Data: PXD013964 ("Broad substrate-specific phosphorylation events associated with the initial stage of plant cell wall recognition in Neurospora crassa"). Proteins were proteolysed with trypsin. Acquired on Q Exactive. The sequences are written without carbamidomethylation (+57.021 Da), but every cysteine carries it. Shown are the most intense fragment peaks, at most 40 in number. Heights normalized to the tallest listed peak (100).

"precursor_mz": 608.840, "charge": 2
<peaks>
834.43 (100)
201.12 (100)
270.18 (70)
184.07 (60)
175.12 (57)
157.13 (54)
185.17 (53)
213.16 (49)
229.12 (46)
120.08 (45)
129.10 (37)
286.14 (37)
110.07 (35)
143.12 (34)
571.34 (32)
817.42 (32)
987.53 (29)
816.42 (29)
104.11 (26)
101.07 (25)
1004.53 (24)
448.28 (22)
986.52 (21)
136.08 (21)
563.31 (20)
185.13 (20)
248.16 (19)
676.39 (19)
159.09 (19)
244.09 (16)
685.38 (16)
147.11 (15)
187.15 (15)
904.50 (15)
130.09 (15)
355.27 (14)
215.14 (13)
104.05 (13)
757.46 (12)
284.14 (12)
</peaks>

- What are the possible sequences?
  {"ALQDIIDSLTK": "99%"}

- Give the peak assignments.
  * 101.07 = Imm-Q
* 129.10 = y1-H2O
* 130.09 = y1-NH3
* 147.11 = y1
* 157.13 = a2
* 185.13 = b2
* 248.16 = y2
* 448.28 = y4
* 563.31 = y5
* 676.39 = y6
* 904.50 = y8